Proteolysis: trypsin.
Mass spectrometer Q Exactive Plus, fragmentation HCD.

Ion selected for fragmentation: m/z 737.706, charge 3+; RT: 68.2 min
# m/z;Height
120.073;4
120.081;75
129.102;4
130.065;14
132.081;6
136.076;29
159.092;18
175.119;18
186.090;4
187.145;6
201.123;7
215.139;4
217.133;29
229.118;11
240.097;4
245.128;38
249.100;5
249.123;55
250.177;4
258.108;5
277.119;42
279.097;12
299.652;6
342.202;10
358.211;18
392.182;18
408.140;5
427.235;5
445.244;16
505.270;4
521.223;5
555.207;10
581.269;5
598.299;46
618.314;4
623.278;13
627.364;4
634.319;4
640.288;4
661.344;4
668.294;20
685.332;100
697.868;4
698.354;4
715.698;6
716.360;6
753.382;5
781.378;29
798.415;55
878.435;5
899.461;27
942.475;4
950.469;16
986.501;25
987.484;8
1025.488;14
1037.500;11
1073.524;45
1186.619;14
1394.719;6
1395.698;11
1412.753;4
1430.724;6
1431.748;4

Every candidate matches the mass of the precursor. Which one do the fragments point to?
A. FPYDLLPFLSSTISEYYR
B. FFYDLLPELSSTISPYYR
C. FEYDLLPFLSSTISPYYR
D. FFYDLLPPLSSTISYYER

C, FEYDLLPFLSSTISPYYR. Series b and y, matched ions: 2 for A, 10 for B, 16 for C and 1 for D.

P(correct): 99%
Matched peaks:
- 120.081: Imm-F
- 136.076: Imm-Y
- 175.119: y1
- 187.145: TI-28 internal
- 201.123: LS internal
- 215.139: TI internal
- 217.133: PF-28 internal
- 229.118: DL internal
- 245.128: PF internal
- 249.123: a2
- 277.119: b2
- 279.097: YD internal
- 299.652: y4^2
- 342.202: DLL internal
- 358.211: LPF internal
- 392.182: YDL internal
- 408.140: EYD internal
- 445.244: PFLS internal
- 505.270: YDLL internal
- 521.223: EYDL internal
- 555.207: b4
- 581.269: y4-17
- 598.299: y4
- 668.294: b5
- 685.332: y5
- 753.382: a6
- 781.378: b6
- 798.415: y6
- 878.435: b7
- 899.461: y7
- 986.501: y8
- 1025.488: b8
- 1073.524: y9
- 1186.619: y10
- 1395.698: b12-18
- 1430.724: y12